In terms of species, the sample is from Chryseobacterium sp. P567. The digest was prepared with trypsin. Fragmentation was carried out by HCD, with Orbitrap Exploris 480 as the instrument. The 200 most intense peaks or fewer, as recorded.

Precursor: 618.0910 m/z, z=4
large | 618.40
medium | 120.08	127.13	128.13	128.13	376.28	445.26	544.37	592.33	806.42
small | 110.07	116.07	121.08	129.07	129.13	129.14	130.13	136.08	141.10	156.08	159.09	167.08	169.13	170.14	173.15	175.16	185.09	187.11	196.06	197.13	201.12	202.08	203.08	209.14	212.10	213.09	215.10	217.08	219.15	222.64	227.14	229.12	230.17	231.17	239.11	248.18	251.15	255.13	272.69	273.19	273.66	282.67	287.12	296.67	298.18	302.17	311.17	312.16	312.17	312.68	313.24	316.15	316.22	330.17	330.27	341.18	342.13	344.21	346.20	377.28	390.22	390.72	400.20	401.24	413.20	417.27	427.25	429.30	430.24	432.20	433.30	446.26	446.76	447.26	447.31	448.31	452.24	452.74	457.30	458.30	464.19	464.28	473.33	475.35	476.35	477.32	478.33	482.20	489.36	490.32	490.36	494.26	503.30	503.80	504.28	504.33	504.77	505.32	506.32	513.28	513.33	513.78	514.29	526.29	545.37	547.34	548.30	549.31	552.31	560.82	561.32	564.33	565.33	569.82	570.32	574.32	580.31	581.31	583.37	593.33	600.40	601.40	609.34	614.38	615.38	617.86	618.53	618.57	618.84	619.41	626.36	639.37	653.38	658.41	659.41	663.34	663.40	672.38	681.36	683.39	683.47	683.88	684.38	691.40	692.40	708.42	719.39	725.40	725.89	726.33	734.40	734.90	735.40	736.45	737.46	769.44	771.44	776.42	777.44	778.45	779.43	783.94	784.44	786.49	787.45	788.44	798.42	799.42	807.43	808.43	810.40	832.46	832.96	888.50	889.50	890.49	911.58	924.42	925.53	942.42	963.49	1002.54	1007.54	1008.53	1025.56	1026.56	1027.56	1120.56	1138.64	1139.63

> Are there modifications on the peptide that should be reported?
Yes - a TMT 6/10/11-plex tag on the N-terminus and a TMT 6/10/11-plex tag on K18.

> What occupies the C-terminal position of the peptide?
Lysine (K)

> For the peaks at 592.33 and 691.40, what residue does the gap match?
The distance between the peaks is 99.07, which fits the residue mass of valine (V), 99.07.

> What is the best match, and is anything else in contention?
[+229.1629]-NTFVDPVTDILHTENPAK[+229.1629]
Probability: 99%
Could also be: none

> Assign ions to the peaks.
  376.28 y(1)+
  806.42 b(5)+
  127.13 reporter ion
  592.33 b(3)+
  120.08 imm(F)
  128.13 reporter ion
  544.37 y(3)+
  128.13 reporter ion
  445.26 b(2)+
  230.17 cleaved tag
  110.07 imm(H)
  807.43 b(5)+ M+1
  129.13 reporter ion
  169.13 int. PV-CO
  888.50 y(6)+
  129.14 reporter ion
  130.13 reporter ion
  691.40 b(4)+
  658.41 y(4)+
  787.45 y(5)+
  734.40 y(11)++
  513.28 y(7)++
  447.31 y(2)+
  1025.56 y(7)+
  593.33 b(3)+ M+1
  344.21 b(1)+
  889.50 y(6)+ M+1
  377.28 y(1)+ M+1
  734.90 y(11)++ M+1
  215.10 int. VD
  197.13 int. PV
  330.17 int. TDI
  545.37 y(3)+ M+1
  413.20 int. DPVT
  212.10 int. NP
  272.69 y(3)++
  504.28 y(7)-H2O++
  725.40 y(11)-H2O++
  564.33 a(3)+
  832.46 y(13)++
  185.09 int. DP-CO
  446.26 b(2)+ M+1
  1026.56 y(7)+ M+1
  832.96 y(13)++ M+1
  692.40 b(4)+ M+1
  201.12 int. VT
  251.15 int. LH
  783.94 y(12)++
  239.11 int. HT
  808.43 b(5)+ M+2
  121.08 imm(F) M+1
  217.08 int. TD
  213.09 int. DP
  659.41 y(4)+ M+1
  513.78 y(7)++ M+1
  504.77 y(7)-H2O++ M+1
  569.82 y(8)++
  526.29 int. PVTDI
  574.32 b(3)-H2O+
  417.27 a(2)+
  229.12 int. DI
  482.20 int. HTEN
  663.40 a(4)+
  683.88 y(10)++
  1138.64 y(8)+
  639.37 int. PVTDIL
  273.19 y(3)++ M+1
  735.40 y(11)++ M+2
  298.18 int. PVT
  427.25 b(2)-H2O+
  429.30 y(2)-H2O+
  560.82 y(8)-H2O++
  312.16 int. VDP
  561.32 y(8)-H2O++ M+1
  1007.54 y(7)-H2O+
  316.15 int. VTD
  626.36 y(9)++
  514.29 y(7)++ M+2
  684.38 y(10)++ M+1
  784.44 y(12)++ M+1
  170.14 int. PV-CO M+1
  187.11 int. VD-CO
  448.31 y(2)+ M+1
  231.17 cleaved tag M+1
  316.22 a(1)+
  565.33 a(3)+ M+1
  570.32 y(8)++ M+1
  1027.56 y(7)+ M+2
  963.49 b(15)++
  1002.54 b(7)+
  769.44 y(5)-H2O+

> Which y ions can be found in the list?
y1, y2, y3, y4, y5, y6, y7, y8, y9, y10, y11, y12 and y13.

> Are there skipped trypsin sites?
Count: 0.